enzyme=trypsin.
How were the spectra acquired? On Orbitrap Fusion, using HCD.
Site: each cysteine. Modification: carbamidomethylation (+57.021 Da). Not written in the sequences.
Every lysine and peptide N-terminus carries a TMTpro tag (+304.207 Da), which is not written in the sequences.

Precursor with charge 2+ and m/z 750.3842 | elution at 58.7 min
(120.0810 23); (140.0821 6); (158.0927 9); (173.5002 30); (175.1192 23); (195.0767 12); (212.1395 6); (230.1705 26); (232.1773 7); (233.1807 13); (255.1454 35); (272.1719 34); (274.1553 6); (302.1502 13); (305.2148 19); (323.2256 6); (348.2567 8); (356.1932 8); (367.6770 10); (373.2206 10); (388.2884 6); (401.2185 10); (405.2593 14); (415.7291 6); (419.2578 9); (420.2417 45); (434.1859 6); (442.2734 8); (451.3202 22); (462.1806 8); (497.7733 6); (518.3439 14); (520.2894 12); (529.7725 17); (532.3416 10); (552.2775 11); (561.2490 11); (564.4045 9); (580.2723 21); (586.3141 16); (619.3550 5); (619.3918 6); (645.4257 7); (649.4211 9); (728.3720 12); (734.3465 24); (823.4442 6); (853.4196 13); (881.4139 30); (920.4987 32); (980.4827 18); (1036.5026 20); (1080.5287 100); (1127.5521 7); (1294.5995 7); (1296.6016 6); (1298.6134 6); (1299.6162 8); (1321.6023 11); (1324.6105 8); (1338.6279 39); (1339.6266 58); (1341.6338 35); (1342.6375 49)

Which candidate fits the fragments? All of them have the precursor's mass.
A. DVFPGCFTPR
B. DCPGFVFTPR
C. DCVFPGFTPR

The peptide is DCPGFVFTPR (B).

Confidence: 0.99
Assigned peaks: 120.08 [Imm-F], 158.09 [y1-17], 175.12 [y1], 255.15 [y2-17], 272.17 [y2], 302.15 [internal PGF], 305.21 [tag ion], 356.19 [y3-17], 373.22 [y3], 401.22 [internal PGFV], 420.24 [b1], 462.18 [internal CPGF], 520.29 [y4], 552.28 [a2], 580.27 [b2], 619.36 [y5], 734.35 [b4], 823.44 [y7], 853.42 [a5], 881.41 [b5], 920.50 [y8], 980.48 [b6], 1080.53 [y9], 1127.55 [b7]